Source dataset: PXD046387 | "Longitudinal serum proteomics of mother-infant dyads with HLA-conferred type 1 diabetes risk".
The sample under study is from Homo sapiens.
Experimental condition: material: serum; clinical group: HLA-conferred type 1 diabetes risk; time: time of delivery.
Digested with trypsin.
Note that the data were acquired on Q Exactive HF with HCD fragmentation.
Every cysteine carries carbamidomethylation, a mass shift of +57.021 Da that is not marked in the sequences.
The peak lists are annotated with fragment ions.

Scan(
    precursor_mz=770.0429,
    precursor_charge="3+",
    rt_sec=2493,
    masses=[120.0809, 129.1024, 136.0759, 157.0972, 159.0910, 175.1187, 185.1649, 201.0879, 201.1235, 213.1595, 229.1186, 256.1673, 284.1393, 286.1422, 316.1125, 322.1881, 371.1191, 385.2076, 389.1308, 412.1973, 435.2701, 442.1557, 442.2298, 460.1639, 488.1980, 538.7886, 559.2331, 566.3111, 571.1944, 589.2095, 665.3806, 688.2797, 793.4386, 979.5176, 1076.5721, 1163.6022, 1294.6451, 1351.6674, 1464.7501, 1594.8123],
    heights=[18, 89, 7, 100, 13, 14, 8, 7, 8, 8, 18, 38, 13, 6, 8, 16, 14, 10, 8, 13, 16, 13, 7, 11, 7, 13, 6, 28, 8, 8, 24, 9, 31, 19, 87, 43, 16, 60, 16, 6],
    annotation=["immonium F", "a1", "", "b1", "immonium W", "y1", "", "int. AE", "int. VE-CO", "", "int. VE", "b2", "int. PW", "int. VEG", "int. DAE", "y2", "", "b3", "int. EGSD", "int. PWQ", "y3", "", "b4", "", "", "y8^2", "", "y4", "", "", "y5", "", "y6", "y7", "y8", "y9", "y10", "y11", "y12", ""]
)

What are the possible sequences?
(+43.01)-IVEGSDAEIGMSPWQVMLFR (90%)

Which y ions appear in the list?
y1, y2, y3, y4, y5, y6, y7, y8, y9, y10, y11 and y12.